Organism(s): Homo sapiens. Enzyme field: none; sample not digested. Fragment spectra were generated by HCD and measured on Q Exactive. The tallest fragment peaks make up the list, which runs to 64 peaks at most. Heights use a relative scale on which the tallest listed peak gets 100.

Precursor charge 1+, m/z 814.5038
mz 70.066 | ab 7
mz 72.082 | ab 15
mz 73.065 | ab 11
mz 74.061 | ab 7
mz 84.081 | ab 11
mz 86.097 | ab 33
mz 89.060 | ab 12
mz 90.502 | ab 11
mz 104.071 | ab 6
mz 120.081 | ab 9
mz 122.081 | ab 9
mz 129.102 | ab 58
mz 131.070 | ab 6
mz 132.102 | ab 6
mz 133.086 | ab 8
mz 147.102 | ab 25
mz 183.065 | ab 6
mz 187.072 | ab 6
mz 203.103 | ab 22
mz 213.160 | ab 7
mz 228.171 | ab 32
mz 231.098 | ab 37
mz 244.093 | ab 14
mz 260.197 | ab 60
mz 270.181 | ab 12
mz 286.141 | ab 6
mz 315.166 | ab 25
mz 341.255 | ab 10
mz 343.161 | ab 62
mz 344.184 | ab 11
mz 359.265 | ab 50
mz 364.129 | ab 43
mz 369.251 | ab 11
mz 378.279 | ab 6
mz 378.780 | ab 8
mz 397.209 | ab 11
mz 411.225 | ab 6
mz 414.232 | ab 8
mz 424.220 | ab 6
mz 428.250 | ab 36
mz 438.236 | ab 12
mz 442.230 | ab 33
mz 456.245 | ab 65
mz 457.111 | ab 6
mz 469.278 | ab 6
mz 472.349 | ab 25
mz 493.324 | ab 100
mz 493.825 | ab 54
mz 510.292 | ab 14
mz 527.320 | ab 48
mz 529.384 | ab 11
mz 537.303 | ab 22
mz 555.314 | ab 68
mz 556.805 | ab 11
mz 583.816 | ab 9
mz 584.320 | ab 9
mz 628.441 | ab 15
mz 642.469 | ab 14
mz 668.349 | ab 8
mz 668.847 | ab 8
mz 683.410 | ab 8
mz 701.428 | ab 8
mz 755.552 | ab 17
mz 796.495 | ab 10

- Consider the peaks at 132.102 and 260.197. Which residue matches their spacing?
  The peaks are 128.095 apart, matching lysine (K) with residue mass 128.095.

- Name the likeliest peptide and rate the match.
  GEGVIVKI
Conf.: very high
Other possibilities: none in contention

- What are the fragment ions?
  72.082 imm. V, 84.081 imm. K-NH3, 86.097 imm. L/I, 132.102 y1, 187.072 b2, 244.093 b3, 260.197 y2, 270.181 internal GVI, 286.141 internal EGV, 315.166 a4, 341.255 y3-H2O, 343.161 b4, 359.265 y3, 369.251 internal GVIV, 428.250 a5, 438.236 b5-H2O, 456.245 b5, 472.349 y4, 527.320 a6, 537.303 b6-H2O, 555.314 b6, 628.441 y6, 683.410 b7, 796.495 precursor-H2O

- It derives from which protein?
  Eukaryotic translation initiation factor 3 subunit C-like protein (EIF3CL, B5ME19), residues 368 to 375; number of other genes with the same peptide: 1.

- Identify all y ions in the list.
  y1, y2, y3, y4 and y6.

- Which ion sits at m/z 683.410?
  m/z 683.410 is assigned as b7, that is, the first 7 residues (GEGVIVK), charge 1+.

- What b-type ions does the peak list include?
  b2, b3, b4, b5, b6 and b7.